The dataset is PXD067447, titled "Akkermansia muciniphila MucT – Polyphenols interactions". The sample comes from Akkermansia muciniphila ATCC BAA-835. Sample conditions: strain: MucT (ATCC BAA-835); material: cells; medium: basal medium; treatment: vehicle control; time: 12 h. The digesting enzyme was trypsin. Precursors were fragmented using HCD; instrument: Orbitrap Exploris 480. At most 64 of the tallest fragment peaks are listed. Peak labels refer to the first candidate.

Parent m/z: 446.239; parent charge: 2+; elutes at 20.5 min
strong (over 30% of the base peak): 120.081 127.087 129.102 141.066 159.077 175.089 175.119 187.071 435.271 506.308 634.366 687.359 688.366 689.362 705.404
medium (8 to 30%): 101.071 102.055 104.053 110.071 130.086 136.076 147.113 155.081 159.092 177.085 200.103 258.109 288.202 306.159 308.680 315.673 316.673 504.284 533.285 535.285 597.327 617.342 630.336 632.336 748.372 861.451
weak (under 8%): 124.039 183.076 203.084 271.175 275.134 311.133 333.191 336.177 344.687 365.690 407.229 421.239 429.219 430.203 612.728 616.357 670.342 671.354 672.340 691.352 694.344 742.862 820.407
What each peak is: 175.119 = y1+, 288.202 = y2+, 435.271 = y3+, 506.308 = y4+, 634.366 = y5+, 705.404 = y6+, 187.071 = b2+, 258.109 = b3+, 271.175 = y2-NH3+, 617.342 = y5-NH3+, 159.077 = a2+, 200.103 = int(AQ), 101.071 = imm(Q), 102.055 = imm(E), 120.081 = imm(F)
Candidate: GEAQAFLR
Est. probability: 0.99
Next best: none
Intensity explained: 43%
Bonds covered: 6 of 7
Order not fixed by the main ion series: G1-E2